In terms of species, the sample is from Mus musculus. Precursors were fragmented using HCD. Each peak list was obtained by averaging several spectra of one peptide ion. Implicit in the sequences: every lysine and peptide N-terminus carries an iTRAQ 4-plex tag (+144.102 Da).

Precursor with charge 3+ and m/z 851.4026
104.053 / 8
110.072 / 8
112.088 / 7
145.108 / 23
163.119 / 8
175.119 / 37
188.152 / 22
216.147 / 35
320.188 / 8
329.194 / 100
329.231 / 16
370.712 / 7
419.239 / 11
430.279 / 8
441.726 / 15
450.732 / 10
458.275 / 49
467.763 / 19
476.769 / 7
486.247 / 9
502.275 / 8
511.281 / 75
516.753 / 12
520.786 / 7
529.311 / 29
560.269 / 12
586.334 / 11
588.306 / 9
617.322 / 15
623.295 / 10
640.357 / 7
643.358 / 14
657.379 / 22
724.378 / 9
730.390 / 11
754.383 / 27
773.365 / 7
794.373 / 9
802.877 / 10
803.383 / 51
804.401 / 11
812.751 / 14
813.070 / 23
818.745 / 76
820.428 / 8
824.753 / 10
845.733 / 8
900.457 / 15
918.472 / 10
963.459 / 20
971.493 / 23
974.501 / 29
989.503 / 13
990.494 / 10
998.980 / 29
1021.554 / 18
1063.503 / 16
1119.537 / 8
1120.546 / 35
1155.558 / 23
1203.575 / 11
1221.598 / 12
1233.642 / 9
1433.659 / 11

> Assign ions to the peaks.
y(5)++ at 329.194; prec-H3PO4+++ at 818.745; b(3) at 458.275; y(1) at 175.119; b(1) at 216.147; b(11) at 1120.546; b(4) at 529.311; y(20)-H3PO4++ at 998.980; b(10)-H2O at 971.493; cleaved tag at 145.108; y(5) at 657.379; a(1) at 188.152; y(19)-H3PO4++ at 963.459; y(8)-H3PO4++ at 467.763; y(9)-H3PO4 at 1021.554; b(2) at 329.231; y(21)-H3PO4++ at 1063.503; b(9)-H2O at 900.457; y(11)-H3PO4++ at 617.322; b(6) at 643.358; b(10) at 989.503; y(9)++ at 560.269; y(8)++ at 516.753; b(12) at 1221.598; b(5) at 586.334; y(7)-H3PO4++ at 419.239; b(7) at 730.390; b(12)-H2O at 1203.575; b(14) at 1433.659; b(9) at 918.472; b(10) 13C at 990.494; y(11)-H3PO4 at 1233.642; y(9) at 1119.537; imm(M) at 104.053; a(3) at 430.279; prec-NH3+++ at 845.733; y(5)-H2O++ at 320.188; imm(R-NH3) at 112.088; y(6)-H3PO4++ at 370.712; y(5)-NH3 at 640.357

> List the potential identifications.
ALEAGGSTSAMTPDSPPT[+79.9663]PTQRR - almost certain

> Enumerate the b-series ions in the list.
b1, b2, b3, b4, b5, b6, b7, b9, b10, b11, b12 and b14.